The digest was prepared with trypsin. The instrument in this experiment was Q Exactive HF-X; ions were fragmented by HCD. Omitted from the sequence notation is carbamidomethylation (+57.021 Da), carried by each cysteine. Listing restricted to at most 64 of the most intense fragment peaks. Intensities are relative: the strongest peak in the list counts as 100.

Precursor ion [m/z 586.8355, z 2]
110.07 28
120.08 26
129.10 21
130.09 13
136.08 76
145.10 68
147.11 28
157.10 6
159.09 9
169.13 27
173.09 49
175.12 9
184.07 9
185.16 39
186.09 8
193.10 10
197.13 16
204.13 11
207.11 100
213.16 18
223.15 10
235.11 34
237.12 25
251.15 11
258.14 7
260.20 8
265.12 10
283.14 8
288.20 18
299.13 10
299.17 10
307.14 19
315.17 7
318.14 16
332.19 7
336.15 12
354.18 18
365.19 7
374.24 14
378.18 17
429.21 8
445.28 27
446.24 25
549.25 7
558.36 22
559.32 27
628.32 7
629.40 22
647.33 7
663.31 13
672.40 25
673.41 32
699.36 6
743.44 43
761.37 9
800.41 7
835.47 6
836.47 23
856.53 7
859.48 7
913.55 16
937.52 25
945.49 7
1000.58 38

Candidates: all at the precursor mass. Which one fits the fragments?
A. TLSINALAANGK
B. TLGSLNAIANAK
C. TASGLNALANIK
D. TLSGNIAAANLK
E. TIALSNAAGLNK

Answer: C
Matching b and y ions: 2 for A, 2 for B, 11 for C, 4 for D and 2 for E.

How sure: 0.99
Ions assigned: 129.10: y(1)-H2O; 130.09: y(1)-NH3; 145.10: a(2); 147.11: y(1); 173.09: b(2); 258.14: SGL internal; 260.20: y(2); 299.13: b(4)-H2O; 299.17: LNA internal; 374.24: y(3); 445.28: y(4); 558.36: y(5); 629.40: y(6); 743.44: y(7); 856.53: y(8); 913.55: y(9); 1000.58: y(10)
Further peaks fit a co-eluting peptide: SFTYLINQGK, 2+, precursor 585.81. Ions: 204.13: y(2); 235.11: b(2); 332.19: y(3); 336.15: b(3); 446.24: y(4); 559.32: y(5); 672.40: y(6); 835.47: y(7)